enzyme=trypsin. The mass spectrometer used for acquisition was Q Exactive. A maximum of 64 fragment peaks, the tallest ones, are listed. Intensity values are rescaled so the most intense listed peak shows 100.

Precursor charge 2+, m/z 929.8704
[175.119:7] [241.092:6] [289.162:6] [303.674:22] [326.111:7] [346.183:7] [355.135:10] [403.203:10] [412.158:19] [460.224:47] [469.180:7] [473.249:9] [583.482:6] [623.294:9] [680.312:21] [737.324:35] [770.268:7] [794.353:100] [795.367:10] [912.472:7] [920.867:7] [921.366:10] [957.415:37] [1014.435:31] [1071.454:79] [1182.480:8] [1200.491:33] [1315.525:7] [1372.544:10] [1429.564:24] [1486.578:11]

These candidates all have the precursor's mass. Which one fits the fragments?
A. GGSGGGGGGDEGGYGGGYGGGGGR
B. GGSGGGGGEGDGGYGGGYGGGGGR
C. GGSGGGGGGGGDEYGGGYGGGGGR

Answer: A, GGSGGGGGGDEGGYGGGYGGGGGR. For the b and y ions, the match counts are 17 for A, 15 for B and 14 for C.

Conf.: secure
Matched peaks: y1 (175.12), b4-H2O (241.09), y3 (289.16), y4 (346.18), b6-H2O (355.14), y5 (403.20), b7-H2O (412.16), y6 (460.22), b8-H2O (469.18), y7 (623.29), y8 (680.31), y9 (737.32), b11-H2O (770.27), y10 (794.35), p-H2O²⁺ (920.87), p-NH3²⁺ (921.37), y11 (957.42), y12 (1014.44), y13 (1071.45), y14-H2O (1182.48), y14 (1200.49), y15 (1315.53), y16 (1372.54), y17 (1429.56), y18 (1486.58)